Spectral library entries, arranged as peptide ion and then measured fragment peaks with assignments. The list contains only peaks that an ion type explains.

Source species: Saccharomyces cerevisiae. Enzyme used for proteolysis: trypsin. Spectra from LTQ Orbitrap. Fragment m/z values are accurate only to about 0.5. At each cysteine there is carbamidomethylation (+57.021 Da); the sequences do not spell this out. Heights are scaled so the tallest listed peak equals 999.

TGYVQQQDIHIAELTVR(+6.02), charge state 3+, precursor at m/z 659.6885
322.19 229 b3
421.29 121 b4
472.76 132 y8 2+
494.52 91 y4
529.60 501 y9 2+
531.24 74 b5-H2O
549.35 59 b5
586.14 119 b10 2+
587.15 226 y10 2+
607.24 436 y15 3+
623.50 135 y5
624.31 41 y5 iso1
641.97 386 y11-H2O 2+
642.73 436 b11 2+
694.51 344 y6
695.59 70 y6 iso1
714.90 296 y12 2+
742.67 78 b13 2+
778.94 535 y13 2+
807.58 196 y7
808.58 58 y7 iso1
828.50 999 y14 2+
910.24 343 y15 2+
920.51 170 b8
921.49 43 b8 iso1
Assignment confidence: 99%